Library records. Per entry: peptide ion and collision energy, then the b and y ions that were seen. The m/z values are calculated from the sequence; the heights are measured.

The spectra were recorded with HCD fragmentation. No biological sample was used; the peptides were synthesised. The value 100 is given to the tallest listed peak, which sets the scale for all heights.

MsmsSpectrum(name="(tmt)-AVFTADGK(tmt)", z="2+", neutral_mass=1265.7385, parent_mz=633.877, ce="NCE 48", Mz=[966.5458, 867.4774, 834.4559, 720.4089, 719.4290, 648.3918, 619.3613, 548.3242, 547.3442, 433.2972, 400.2757, 376.2757, 301.2073], I=[1, 3, 5, 6, 2, 7, 6, 9, 18, 48, 45, 8, 100], ann=["y7", "y6", "b6", "y5", "b5", "b4", "y4", "y3", "b3", "y2", "b2", "y1", "b1"])

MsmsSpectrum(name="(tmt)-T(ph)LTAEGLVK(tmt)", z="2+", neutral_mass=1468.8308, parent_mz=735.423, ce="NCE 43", Mz=[1059.6611, 946.5771, 882.4171, 845.5294, 774.4922, 645.4497, 588.4282, 524.2683, 475.3441, 411.1842, 376.2757], I=[6, 11, 2, 14, 14, 35, 11, 2, 43, 14, 100], ann=["y8", "y7", "b6", "y6", "y5", "y4", "y3", "b2", "y2", "b1", "y1"])

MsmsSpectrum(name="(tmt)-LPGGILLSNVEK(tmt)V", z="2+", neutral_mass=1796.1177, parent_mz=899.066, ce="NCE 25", Mz=[1454.8781, 1322.7881, 1193.7455, 1130.6982, 1017.6142, 980.6342, 904.5301, 893.6022, 840.5267, 817.4981, 780.5181, 727.9426, 703.4551, 667.4340, 604.3867, 554.3500, 497.3285, 475.3441, 440.3070, 343.2543], I=[45, 3, 2, 6, 5, 2, 14, 8, 25, 6, 6, 57, 2, 6, 6, 2, 2, 11, 2, 100], ann=["y12", "b11", "b10", "y8", "y7", "b8", "y6", "b7", "b12²⁺", "y5", "b6", "y12²⁺", "y4", "b5", "y3", "b4", "b3", "y2", "b2", "b1"])

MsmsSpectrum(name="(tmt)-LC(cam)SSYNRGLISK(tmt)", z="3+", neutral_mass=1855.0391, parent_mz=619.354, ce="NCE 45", Mz=[1513.7994, 954.4553, 840.4123, 757.4034, 746.4974, 740.8926, 697.3766, 689.4759, 677.3490, 640.8346, 633.8720, 590.3170, 584.2925, 576.3918, 555.7818, 508.8243, 503.2849, 463.3078, 451.8029, 376.2757, 343.2543], I=[3, 22, 24, 7, 32, 3, 2, 11, 55, 4, 1, 30, 3, 45, 6, 2, 34, 100, 3, 42, 45], ann=["y11", "b6", "b5", "y11²⁺", "y5", "b11²⁺", "b10²⁺", "y4", "b4", "b9²⁺", "y9²⁺", "b3", "b8²⁺", "y3", "b7²⁺", "y7²⁺", "b2", "y2", "y6²⁺", "y1", "b1"])

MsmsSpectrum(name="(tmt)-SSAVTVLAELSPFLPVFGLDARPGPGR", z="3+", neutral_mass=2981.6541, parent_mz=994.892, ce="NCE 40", Mz=[1782.9650, 1695.9330, 1531.8569, 1451.8118, 1338.7277, 1333.7368, 1290.2208, 1287.7357, 1254.7023, 1241.6749, 1205.1681, 1200.7037, 1154.6443, 1142.6066, 1105.1100, 1087.6196, 1048.5680, 1013.0494, 995.5381, 958.5771, 948.5281, 891.9861, 887.5400, 848.4701, 825.4326, 799.9437, 774.4559, 726.4095, 710.4056, 675.3875, 669.8675, 639.3685, 621.3411, 574.3398, 571.8069, 498.2727, 483.2674, 475.2714, 413.2199, 404.2343, 386.2146, 355.7065, 329.1932, 320.1879, 317.2022, 242.1373, 175.1190], I=[1, 3, 1, 1, 20, 2, 1, 12, 2, 3, 3, 13, 3, 5, 5, 51, 4, 2, 7, 40, 5, 5, 58, 17, 2, 1, 100, 8, 37, 79, 30, 2, 2, 49, 5, 3, 52, 39, 2, 15, 4, 68, 16, 2, 11, 4, 10], ann=["y17", "y16", "b13", "y14", "y13", "y26²⁺", "y25²⁺", "b11", "y24²⁺", "y12", "y23²⁺", "b10", "y22²⁺", "y11", "y21²⁺", "b9", "y20²⁺", "y19²⁺", "y10", "b8", "y18²⁺", "y17²⁺", "b7", "y16²⁺", "y8", "y15²⁺", "b6", "y14²⁺", "y7", "b5", "y13²⁺", "y6", "y12²⁺", "b4", "y11²⁺", "y10²⁺", "y5", "b3", "y8²⁺", "b2", "y4", "y7²⁺", "y3", "y6²⁺", "b1", "y5²⁺", "y1"])

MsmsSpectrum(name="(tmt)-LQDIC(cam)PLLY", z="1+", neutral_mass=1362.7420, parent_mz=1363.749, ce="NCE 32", Mz=[1182.6754, 1069.5913, 956.5073, 859.4545, 699.4238, 665.3327, 586.3398, 505.3021, 471.3128, 343.2543, 295.1652], I=[30, 45, 11, 79, 49, 4, 100, 4, 13, 11, 2], ann=["b8", "b7", "b6", "b5", "b4", "y5", "b3", "y4", "b2", "b1", "y2"])

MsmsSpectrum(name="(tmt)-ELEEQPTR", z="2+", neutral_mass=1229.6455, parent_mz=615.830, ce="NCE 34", Mz=[1056.5410, 955.4934, 872.4472, 858.4406, 759.3632, 730.3821, 630.3206, 601.3395, 501.2780, 472.2969, 373.2194, 359.2128, 276.1666, 175.1190], I=[24, 3, 41, 100, 17, 97, 45, 75, 75, 29, 26, 56, 3, 64], ann=["b7", "b6", "y7", "b5", "y6", "b4", "y5", "b3", "y4", "b2", "y3", "b1", "y2", "y1"])

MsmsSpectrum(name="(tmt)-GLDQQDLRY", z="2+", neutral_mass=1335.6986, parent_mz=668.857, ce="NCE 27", Mz=[999.5308, 937.4374, 886.4468, 822.4105, 771.4199, 643.3613, 578.3196, 515.3027, 451.2664, 400.2757], I=[5, 2, 100, 23, 5, 5, 14, 30, 75, 2], ann=["b7", "y7", "b6", "y6", "b5", "b4", "b8²⁺", "b3", "y3", "b2"])

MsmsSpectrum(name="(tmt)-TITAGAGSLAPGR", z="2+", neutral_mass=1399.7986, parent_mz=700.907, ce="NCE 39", Mz=[1226.6942, 1072.6200, 1070.5953, 1001.5829, 957.5112, 888.4988, 856.4636, 801.4668, 785.4265, 744.4453, 728.4050, 673.4082, 657.3679, 616.3867, 600.3464, 545.3496, 513.3143, 444.3019, 400.2303, 331.2179, 329.1932, 232.1404, 175.1190], I=[8, 28, 41, 27, 57, 51, 31, 20, 34, 19, 10, 28, 17, 20, 7, 37, 7, 46, 21, 100, 63, 3, 40], ann=["b12", "b10", "y12", "b9", "y11", "b8", "y10", "b7", "y9", "b6", "y8", "b5", "y7", "b4", "y6", "b3", "y5", "b2", "y4", "b1", "y3", "y2", "y1"])

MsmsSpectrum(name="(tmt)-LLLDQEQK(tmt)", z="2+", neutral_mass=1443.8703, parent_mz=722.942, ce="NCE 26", Mz=[1102.6306, 1069.6091, 989.5465, 941.5505, 876.4624, 812.5079, 761.4355, 684.4493, 633.3769, 569.4224, 504.3343, 456.3383, 376.2757, 343.2543], I=[48, 11, 40, 25, 46, 11, 85, 100, 15, 34, 33, 47, 26, 61], ann=["y7", "b7", "y6", "b6", "y5", "b5", "y4", "b4", "y3", "b3", "y2", "b2", "y1", "b1"])

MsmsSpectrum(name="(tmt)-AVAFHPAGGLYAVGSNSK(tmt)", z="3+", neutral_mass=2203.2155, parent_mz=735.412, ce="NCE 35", Mz=[1281.7001, 1054.5730, 891.5097, 820.4726, 755.4402, 721.4042, 692.8824, 664.3827, 657.3638, 618.3813, 584.3322, 577.3507, 575.8322, 519.2901, 490.7794, 471.3128, 463.3078, 462.2687, 400.2757, 378.2237, 376.2757, 301.2073], I=[11, 22, 30, 36, 61, 92, 18, 18, 19, 99, 5, 16, 41, 58, 10, 47, 21, 13, 21, 41, 100, 25], ann=["y11", "y8", "y7", "y6", "b5", "y5", "b12²⁺", "y4", "b11²⁺", "b4", "y9²⁺", "y3", "b10²⁺", "b9²⁺", "b8²⁺", "b3", "y2", "b7²⁺", "b2", "b5²⁺", "y1", "b1"])

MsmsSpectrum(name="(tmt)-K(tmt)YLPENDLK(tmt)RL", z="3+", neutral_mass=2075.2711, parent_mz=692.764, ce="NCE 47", Mz=[1489.8575, 1326.7943, 1318.7407, 1213.7102, 987.6149, 873.5719, 863.5755, 758.5450, 750.4915, 716.4160, 659.8740, 645.4609, 607.3588, 587.4281, 545.3391, 494.3111, 432.2914, 379.7761, 375.7494, 323.2341, 294.2177, 288.2030, 132.1019], I=[6, 6, 12, 32, 8, 5, 27, 44, 48, 6, 32, 43, 10, 100, 12, 10, 58, 43, 80, 63, 78, 16, 5], ann=["y10", "y9", "b7", "y8", "y6", "y5", "b3", "y4", "b2", "b8²⁺", "b7²⁺", "y3", "y8²⁺", "b1", "b5²⁺", "y6²⁺", "b3²⁺", "y4²⁺", "b2²⁺", "y3²⁺", "b1²⁺", "y2", "y1"])